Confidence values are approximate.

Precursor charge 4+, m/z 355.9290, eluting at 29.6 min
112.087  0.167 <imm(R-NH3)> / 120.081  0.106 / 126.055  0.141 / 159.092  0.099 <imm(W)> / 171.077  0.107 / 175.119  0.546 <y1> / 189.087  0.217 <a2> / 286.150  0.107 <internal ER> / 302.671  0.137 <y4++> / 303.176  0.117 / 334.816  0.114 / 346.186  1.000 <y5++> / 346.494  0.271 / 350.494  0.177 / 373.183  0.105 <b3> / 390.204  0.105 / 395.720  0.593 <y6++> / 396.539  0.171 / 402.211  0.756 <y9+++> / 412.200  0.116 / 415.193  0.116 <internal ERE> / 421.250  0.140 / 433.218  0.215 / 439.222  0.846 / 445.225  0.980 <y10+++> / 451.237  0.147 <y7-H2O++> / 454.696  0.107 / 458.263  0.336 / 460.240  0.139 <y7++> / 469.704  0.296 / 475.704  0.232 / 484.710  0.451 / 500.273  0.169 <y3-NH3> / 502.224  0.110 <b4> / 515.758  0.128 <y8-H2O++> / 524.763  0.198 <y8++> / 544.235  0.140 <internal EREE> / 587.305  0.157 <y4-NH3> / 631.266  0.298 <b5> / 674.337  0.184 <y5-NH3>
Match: SEREEVSSWRR
P(correct): 99%
PTMs: none
Molecular formula: C58H93N21O21
Precursor error: +1.0 ppm
Share of listed intensity explained: 62%
Bonds covered: 8 of 10
Source protein: Eukaryotic translation initiation factor 3 subunit A (EIF3A, Q14152)
Protein's organism: Homo sapiens

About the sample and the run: This sample is of Homo sapiens origin. For digestion, trypsin was used. Peptides were fragmented with HCD.